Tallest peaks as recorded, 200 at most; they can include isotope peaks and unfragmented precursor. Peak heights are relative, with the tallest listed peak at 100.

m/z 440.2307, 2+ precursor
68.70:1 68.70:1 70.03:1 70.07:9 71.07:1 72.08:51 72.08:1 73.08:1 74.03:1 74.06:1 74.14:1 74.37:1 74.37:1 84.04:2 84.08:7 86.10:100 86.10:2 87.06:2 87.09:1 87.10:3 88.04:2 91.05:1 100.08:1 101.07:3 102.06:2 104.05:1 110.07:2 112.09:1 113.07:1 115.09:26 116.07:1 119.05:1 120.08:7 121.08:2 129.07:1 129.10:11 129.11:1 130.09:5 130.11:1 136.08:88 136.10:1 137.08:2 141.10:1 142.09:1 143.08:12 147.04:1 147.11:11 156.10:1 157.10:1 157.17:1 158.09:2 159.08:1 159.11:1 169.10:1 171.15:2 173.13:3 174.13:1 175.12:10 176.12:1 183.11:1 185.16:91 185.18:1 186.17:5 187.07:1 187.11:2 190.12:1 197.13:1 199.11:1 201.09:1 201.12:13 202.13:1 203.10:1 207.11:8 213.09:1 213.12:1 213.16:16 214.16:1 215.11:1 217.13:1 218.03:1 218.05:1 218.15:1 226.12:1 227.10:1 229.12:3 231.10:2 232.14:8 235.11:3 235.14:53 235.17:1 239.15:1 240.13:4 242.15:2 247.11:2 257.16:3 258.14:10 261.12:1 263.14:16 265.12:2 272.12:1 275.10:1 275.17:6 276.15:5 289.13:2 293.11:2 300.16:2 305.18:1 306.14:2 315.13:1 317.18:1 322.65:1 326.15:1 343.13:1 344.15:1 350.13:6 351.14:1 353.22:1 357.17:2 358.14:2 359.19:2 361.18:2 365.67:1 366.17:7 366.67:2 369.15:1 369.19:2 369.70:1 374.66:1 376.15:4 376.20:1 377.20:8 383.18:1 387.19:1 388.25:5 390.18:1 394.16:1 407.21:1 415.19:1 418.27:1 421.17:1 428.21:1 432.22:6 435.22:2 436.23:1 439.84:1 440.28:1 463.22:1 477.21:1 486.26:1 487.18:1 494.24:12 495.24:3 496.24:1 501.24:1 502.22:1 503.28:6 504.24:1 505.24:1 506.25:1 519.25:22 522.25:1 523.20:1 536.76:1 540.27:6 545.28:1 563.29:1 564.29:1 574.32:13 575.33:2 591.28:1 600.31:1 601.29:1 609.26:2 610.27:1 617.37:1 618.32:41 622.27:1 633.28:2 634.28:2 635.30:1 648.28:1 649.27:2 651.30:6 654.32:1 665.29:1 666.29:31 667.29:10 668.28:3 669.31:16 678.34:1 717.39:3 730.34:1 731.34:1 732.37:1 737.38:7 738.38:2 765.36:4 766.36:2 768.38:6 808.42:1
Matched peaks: {"86.10": "imm. L/I", "136.08": "imm. Y", "115.09": "a2", "574.32": "y5", "143.08": "b2", "129.10": "y1-H2O", "147.11": "y1", "258.14": "y2-NH3", "737.38": "y6", "84.08": "imm. K-NH3", "503.28": "y4", "350.13": "internal-YAD", "275.17": "y2", "130.09": "y1-NH3", "388.25": "y3", "257.16": "y2-H2O", "101.07": "imm. Q", "84.04": "imm. Q-NH3", "575.33": "y5+i", "137.08": "imm. Y+i", "300.16": "internal-ADI", "738.38": "y6+i", "306.14": "b3", "88.04": "imm. D", "369.19": "y6^2", "463.22": "internal-YADI", "428.21": "internal-ADIQ", "351.14": "internal-YAD+i", "808.42": "y7", "486.26": "y4-NH3", "130.11": "y1-H2O+i", "421.17": "internal-AYAD", "369.70": "y6^2+i"}
Likeliest peptide: AAYADIQK (prob. 99%)
Monoisotopic mass: 878.4498 Da; Matched intensity: 35%; Protein match: Protein translocase subunit SecA (secA, D8DT73); Residues whose order the peaks leave open: none
Probable co-eluting peptide: YVVSAEGR (2+, m/z 440.73): y1 175.12, y2 232.14, b2 263.14, y3 361.18, y4 432.22, y5 519.25, y6 618.32, y7 717.39

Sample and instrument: This one is from Segatella baroniae B14. Sample details: strain: B14; material: cells; medium: M2-B. The proteins had been digested by trypsin. Measured on Q Exactive HF (HCD).